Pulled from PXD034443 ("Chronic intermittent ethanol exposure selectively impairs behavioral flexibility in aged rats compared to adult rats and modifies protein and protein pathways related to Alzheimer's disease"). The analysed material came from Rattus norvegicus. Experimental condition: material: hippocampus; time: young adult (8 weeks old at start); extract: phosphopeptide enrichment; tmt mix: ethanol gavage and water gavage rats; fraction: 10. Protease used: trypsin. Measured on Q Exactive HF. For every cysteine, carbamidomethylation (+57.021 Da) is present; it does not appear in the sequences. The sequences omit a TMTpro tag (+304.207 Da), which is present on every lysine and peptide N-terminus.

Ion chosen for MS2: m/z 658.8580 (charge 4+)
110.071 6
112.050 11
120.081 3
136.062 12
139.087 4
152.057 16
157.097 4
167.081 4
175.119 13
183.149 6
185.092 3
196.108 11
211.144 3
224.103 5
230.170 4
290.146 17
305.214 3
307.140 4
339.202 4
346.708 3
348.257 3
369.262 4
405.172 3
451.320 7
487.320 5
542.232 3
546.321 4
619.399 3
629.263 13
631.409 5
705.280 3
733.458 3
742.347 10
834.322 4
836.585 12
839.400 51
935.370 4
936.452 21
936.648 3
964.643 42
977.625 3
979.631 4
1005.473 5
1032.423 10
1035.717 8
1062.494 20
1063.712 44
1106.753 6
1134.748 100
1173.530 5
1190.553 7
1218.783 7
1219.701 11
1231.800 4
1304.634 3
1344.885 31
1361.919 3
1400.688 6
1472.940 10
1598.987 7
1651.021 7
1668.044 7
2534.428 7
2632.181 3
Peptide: KVQVAPLQGS(+79.97)PPLSHDDR, probability 99%
Calculated mass: 2631.4031 Da | Precursor error: -0.1 ppm | Intensity explained: 71% | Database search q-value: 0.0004 | Neutral mass: 2631.403 Da | Residues whose order the peaks leave open: G9-S10
Marked peaks:
* 1134.748 = b5
* 839.400 = y7
* 1063.712 = b4
* 964.643 = b3
* 1344.885 = b7
* 936.452 = y8
* 1062.494 = y10-H3PO4
* 290.146 = y2
* 629.263 = y5
* 175.119 = y1
* 836.585 = b2
* 742.347 = y6
* 1472.940 = b8
* 1035.717 = a4
* 1190.553 = y11-H3PO4
* 1598.987 = b10-H3PO4
* 1400.688 = y13-H3PO4
* 110.071 = immonium H
* 183.149 = int. PL-CO
* 1106.753 = a5
* 1005.473 = y9-H3PO4
* 1231.800 = b6
* 369.262 = b1²⁺
* 339.202 = int. PLQ
* 405.172 = y3
* 305.214 = cleaved tag
* 211.144 = int. PL
* 936.648 = a3
* 542.232 = y4